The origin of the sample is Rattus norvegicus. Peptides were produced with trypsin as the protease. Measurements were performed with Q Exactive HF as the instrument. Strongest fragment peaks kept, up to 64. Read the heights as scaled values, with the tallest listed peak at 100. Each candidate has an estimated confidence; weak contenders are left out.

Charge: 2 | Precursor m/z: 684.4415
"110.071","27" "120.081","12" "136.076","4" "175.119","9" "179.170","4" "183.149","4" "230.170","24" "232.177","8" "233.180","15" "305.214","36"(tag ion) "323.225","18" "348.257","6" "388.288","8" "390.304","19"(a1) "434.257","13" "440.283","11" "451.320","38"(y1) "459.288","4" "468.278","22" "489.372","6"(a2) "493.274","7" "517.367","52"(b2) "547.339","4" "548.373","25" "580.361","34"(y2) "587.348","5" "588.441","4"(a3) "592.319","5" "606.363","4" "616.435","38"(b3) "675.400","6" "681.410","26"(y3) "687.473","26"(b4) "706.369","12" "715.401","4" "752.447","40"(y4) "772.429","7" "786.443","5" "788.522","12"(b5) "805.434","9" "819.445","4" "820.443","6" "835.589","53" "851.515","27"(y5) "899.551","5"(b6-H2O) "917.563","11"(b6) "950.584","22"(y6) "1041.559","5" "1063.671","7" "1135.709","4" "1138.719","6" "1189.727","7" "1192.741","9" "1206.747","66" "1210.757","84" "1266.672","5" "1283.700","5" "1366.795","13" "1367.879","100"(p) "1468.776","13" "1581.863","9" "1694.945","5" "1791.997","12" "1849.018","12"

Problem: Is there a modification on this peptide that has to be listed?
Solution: Yes, this peptide carries a TMTpro tag on the N-terminus and a TMTpro tag on K7.

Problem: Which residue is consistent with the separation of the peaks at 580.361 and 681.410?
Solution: That is a gap of 101.049, so it matches threonine (T) (residue mass 101.048).

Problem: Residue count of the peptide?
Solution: 7 amino acid residues.

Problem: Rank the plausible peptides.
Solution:
* (+304.21)-LVVATEK(+304.21): 0.99